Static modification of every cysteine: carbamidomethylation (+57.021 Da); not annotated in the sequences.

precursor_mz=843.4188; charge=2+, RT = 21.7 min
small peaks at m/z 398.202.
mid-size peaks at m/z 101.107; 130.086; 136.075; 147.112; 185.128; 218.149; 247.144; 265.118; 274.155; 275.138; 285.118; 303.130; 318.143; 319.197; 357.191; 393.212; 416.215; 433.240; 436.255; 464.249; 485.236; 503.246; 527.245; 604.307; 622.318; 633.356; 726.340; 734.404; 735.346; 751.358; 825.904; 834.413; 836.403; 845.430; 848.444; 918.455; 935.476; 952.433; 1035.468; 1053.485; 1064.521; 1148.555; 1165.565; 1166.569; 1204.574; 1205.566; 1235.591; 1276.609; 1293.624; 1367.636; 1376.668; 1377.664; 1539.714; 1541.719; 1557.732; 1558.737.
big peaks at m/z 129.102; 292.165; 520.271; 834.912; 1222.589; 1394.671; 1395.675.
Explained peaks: y1 (147.112) | y2 (218.149) | y3 (319.197) | y4 (433.240) | y5 (520.271) | y6 (633.356) | y7 (734.404) | y8 (848.444) | y9 (935.476) | y10 (1064.521) | y11 (1165.565) | y12 (1222.589) | y13 (1293.624) | y14 (1394.671) | y15 (1557.732) | b2 (292.165) | b3 (393.212) | b4 (464.249) | b6 (622.318) | b7 (751.358) | b9 (952.433) | b10 (1053.485) | b10^2+ (527.245) | b11 (1166.569) | b13 (1367.636) | b15 (1539.714) | y1-H2O (129.102) | y1-NH3 (130.086) | y4-NH3 (416.215) | y5-NH3 (503.246) | y9-NH3 (918.455) | y12-H2O (1204.574) | y12-NH3 (1205.566) | y13-NH3 (1276.609) | y14-H2O (1376.668) | b2-H2O (274.155) | b2-NH3 (275.138) | b6-H2O (604.307) | b10-H2O (1035.468) | b11-H2O (1148.555) | b12-H2O (1235.591) | b14-NH3^2+ (726.340) | a1 (101.107) | a4 (436.255) | precursor-H2O^2+ (834.413) | precursor-NH3^2+ (834.912) | int YT (265.118) | int SNT-H2O (285.118) | int SNT (303.130) | Imm-Y (136.075) | y14-H2O M+1 (1377.664) | y14 M+1 (1395.675) | y15 M+1 (1558.737)
Peptide call: KYTAGTESNTISNTAK
How sure: secure, 99%
PTMs: none | Formula: C70H116N20O28 | Calculated monoisotopic mass: 1684.8268 Da | Precursor mass error: -2.2 ppm | Share of listed intensity explained: 92% | Bond coverage: 15 of 15 | Order not fixed by the main ion series: none

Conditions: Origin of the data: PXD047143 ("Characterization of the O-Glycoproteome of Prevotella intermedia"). Derived from Prevotella intermedia ATCC 25611 = DSM 20706. Recorded for this sample: strain: ATCC 25611. The protease used was trypsin. What were the spectra measured on? Orbitrap Fusion Lumos.